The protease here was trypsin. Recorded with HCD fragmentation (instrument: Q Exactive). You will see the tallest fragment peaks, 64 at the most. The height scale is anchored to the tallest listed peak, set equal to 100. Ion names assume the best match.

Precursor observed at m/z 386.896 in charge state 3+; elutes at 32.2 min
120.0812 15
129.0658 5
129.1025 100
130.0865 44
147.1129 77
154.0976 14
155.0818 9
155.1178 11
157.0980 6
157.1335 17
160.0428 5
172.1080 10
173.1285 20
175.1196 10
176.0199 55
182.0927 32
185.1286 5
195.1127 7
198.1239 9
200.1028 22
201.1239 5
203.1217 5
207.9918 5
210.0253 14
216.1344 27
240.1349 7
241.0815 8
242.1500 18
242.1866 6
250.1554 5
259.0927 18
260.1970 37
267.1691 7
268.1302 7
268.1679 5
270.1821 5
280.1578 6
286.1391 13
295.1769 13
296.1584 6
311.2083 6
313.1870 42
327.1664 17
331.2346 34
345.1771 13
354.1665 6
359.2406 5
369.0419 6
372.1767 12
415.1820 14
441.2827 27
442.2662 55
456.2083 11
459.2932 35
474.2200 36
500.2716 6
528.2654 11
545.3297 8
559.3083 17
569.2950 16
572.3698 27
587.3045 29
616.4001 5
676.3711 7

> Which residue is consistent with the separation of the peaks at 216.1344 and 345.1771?
The step is 129.0427; glutamate (E) has residue mass 129.0426 and matches it.

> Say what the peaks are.
147.11 y1; 260.20 y2; 331.23 y3; 459.29 y4; 216.13 b2; 345.18 b3; 474.22 b4; 587.30 b5; 129.10 y1-H2O; 130.09 y1-NH3; 242.19 y2-H2O; 441.28 y4-H2O; 442.27 y4-NH3; 198.12 b2-H2O; 327.17 b3-H2O; 456.21 b4-H2O; 569.30 b5-H2O; 559.31 a5; 157.13 internal-AI-CO; 172.11 internal-QA-CO; 185.13 internal-AI; 200.10 internal-QA; 241.08 internal-EE-H2O; 242.15 internal-IQ; 259.09 internal-EE; 313.19 internal-IQA; 354.17 internal-EEI-H2O; 372.18 internal-EEI; 500.27 internal-KEEI

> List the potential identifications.
SKEEIIQAIK (prob. 99%)

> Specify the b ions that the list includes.
b2, b3, b4 and b5.

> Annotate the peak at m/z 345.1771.
For m/z 345.1771, the assignment is b3: the first 3 residues (SKE), charge 1+.